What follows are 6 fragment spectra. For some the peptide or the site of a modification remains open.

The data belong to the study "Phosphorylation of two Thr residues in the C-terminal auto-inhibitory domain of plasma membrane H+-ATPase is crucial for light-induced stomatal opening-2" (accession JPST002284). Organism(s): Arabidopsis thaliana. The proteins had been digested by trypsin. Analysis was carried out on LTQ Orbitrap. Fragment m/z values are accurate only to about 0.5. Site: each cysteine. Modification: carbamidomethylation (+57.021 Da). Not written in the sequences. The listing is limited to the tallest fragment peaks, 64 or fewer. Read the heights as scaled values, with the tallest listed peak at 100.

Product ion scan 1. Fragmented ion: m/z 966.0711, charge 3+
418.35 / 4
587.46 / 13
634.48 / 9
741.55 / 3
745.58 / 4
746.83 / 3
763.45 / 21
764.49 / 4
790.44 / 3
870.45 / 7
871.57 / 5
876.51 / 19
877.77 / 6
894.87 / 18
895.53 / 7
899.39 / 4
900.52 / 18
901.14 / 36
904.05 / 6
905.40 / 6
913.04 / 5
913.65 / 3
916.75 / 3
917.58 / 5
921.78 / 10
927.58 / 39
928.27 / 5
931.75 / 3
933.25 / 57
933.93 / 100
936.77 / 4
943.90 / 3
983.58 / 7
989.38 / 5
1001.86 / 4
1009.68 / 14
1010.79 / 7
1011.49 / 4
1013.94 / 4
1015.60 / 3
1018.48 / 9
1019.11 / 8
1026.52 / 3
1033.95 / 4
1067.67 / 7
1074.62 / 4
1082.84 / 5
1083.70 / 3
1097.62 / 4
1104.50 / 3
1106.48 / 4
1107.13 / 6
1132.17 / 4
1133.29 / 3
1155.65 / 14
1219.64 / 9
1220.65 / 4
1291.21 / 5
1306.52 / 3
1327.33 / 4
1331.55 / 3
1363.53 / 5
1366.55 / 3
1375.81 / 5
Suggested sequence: SVDREPGELSS(ph)ES(ph)GSDDLIESESLAK
Probability: 0.45
Alternative assignments: SVDREPGELS(ph)SES(ph)GSDDLIESESLAK (0.35); SVDREPGELS(ph)S(ph)ESGSDDLIESESLAK (0.10)
These differ only in where the modification sits.
Precursor neutral mass: 2895.191 Da
Fragment assignments under the best match:
418.35,y4
587.46,b5
634.48,y6
741.55,b7
763.45,y7
764.49,y7 M+1
790.44,b15-98(2+)
870.45,b8
871.57,b8 M+1
876.51,y8
933.25,p-98(3+)
983.58,b9
1013.94,y18(2+)
1018.48,b19-98(2+)
1132.17,b20(2+)
1155.65,y21(2+)
1219.64,y11
1220.65,y11 M+1
1291.21,b24-98(2+)

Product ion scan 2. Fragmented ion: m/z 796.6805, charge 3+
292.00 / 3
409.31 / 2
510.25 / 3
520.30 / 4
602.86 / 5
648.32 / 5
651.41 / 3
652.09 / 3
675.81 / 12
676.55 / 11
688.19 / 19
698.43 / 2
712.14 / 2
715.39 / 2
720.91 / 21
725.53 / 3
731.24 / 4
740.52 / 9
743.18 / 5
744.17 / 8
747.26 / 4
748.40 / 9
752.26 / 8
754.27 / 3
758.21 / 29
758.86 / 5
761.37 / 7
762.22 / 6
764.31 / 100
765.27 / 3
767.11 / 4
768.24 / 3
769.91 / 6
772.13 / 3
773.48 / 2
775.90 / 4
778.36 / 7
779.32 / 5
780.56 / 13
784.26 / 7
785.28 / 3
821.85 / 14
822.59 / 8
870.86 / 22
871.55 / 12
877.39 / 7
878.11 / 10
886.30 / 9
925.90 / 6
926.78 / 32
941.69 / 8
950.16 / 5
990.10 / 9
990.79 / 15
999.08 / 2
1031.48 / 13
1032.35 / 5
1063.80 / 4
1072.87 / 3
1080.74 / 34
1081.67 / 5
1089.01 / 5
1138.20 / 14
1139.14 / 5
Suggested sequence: IDYQQYEFS(ph)DSDKEATGLAK
Probability: 0.80
Alternative assignments: IDYQQYEFSDS(ph)DKEATGLAK (0.10); IDYQQYEFSDSDKEAT(ph)GLAK (0.05)
These differ only in where the modification sits.
Precursor neutral mass: 2387.020 Da
Fragment assignments under the best match:
510.25,y10(2+)
520.30,b4
648.32,b5
651.41,y12(2+)
675.81,y13-98(2+)
688.19,y18-98(3+)
720.91,y18(3+)
740.52,y14-98(2+)
764.31,p-98(3+)
780.56,y14-18(2+)
821.85,y15-98(2+)
870.86,y15(2+)
886.30,y16-98(2+)
990.10,y17-18(2+)
999.08,y17(2+)
1031.48,y18-98(2+)
1080.74,y18(2+)
1089.01,y19-98(2+)
1138.20,y19(2+)

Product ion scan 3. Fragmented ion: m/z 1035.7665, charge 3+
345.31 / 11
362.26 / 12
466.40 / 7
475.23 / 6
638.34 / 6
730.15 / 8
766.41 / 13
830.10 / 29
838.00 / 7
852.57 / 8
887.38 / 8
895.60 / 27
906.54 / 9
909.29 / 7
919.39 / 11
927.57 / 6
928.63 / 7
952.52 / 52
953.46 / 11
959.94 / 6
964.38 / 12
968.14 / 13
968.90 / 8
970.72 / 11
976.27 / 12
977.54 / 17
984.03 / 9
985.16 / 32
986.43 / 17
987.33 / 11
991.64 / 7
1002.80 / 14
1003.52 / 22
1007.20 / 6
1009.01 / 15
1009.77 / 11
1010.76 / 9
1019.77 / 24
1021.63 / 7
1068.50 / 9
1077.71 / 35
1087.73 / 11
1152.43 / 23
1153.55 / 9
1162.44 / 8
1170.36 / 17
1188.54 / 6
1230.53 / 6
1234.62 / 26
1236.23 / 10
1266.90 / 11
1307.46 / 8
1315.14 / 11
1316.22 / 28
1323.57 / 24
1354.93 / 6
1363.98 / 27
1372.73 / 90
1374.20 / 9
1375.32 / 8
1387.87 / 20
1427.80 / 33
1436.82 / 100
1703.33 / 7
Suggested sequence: DANKDADDQS(ph)YAEEASYISGEQYLQSK
Probability: 0.70
Alternative assignments: DANKDADDQSYAEEAS(ph)YISGEQYLQSK (0.15)
These differ only in where the modification sits.
Precursor neutral mass: 3104.278 Da
Fragment assignments under the best match:
345.31,y3-17
362.26,y3
475.23,y4
638.34,y5
766.41,y6
852.57,b15(2+)
895.60,y7
928.63,b17-98(2+)
952.52,y8
953.46,y8 M+1
977.54,b17(2+)
985.16,b18-98(2+)
1003.52,p-98(3+)
1021.63,y9-18
1068.50,b19-18(2+)
1077.71,b19(2+)
1170.36,b21(2+)
1188.54,y20(2+)
1234.62,b22(2+)
1316.22,b23(2+)
1323.57,b24-98(2+)
1372.73,b24(2+)
1387.87,b25-98(2+)
1427.80,b25-18(2+)
1436.82,b25(2+)

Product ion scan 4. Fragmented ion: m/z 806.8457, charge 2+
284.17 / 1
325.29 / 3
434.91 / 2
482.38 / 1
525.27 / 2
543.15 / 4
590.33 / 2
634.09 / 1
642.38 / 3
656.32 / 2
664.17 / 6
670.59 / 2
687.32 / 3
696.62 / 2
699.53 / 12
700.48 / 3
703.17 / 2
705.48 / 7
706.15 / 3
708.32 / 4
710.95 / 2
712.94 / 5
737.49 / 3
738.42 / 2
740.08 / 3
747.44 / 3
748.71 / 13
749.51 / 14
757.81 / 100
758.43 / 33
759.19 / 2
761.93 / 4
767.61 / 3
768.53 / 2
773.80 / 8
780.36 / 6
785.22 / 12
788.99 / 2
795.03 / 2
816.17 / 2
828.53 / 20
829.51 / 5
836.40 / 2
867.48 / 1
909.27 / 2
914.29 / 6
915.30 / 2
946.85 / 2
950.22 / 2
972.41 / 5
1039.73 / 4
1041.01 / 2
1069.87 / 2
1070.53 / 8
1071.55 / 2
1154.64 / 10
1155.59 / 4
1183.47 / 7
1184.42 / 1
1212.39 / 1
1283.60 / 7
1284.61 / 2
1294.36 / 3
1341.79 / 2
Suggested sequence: TSIQIREPNDEGS(ph)S
Probability: 0.60
Alternative assignments: TSIQIREPNDEGSS(ph) (0.40)
These differ only in where the modification sits.
Precursor neutral mass: 1611.677 Da
Fragment assignments under the best match:
590.33,y6-98
656.32,y11(2+)
687.32,y7-98
699.53,b6
700.48,b6 M+1
705.48,b13-98(2+)
712.94,y12(2+)
757.81,p-98(2+)
785.22,y7
828.53,b7
829.51,b7 M+1
914.29,y8
915.30,y8 M+1
972.41,y9-98
1039.73,b9
1070.53,y9
1071.55,y9 M+1
1154.64,b10
1155.59,b10 M+1
1183.47,y10
1184.42,y10 M+1
1283.60,b11
1284.61,b11 M+1

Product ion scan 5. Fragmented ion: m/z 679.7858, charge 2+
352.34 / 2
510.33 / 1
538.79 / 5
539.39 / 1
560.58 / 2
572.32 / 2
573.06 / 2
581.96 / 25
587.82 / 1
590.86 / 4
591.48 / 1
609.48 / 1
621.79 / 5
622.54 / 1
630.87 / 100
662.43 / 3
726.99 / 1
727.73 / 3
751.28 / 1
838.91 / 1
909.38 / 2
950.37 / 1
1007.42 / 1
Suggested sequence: ALGS(ph)FRS(ph)QPHV
Probability: 0.99
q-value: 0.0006 | Precursor neutral mass: 1357.557 Da | Residues whose order the peaks leave open: A1-V11
Fragment assignments:
538.79,y9-98(2+)
630.87,p-98(2+)
909.38,b8-98

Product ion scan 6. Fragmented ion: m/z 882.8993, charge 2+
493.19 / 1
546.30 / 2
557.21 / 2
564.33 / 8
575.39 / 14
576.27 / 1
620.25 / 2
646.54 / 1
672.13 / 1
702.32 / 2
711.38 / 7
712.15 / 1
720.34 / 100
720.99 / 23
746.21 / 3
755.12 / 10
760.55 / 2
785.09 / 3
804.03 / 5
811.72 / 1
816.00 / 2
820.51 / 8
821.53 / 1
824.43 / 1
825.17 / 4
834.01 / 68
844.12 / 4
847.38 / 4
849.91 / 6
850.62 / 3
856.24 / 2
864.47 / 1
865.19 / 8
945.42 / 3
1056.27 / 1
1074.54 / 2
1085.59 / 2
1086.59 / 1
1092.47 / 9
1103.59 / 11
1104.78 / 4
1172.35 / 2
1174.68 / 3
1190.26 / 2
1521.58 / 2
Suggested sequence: SAS(ph)PPAAPADSSAPPHPK
Probability: 0.98
Precursor neutral mass: 1763.784 Da | Residues whose order the peaks leave open: S1-A2, P4-A6, P8-D10, S11-A13, P14-K18
Fragment assignments:
564.33,b7-98
575.39,y5
576.27,y5 M+1
711.38,y15-18(2+)
720.34,y15(2+)
755.12,y16-98(2+)
804.03,y16(2+)
820.51,y8
821.53,y8 M+1
834.01,p-98(2+)
847.38,b10-98
945.42,b10
1085.59,y11-18
1092.47,b13-98
1103.59,y11
1104.78,y11 M+1
1174.68,y12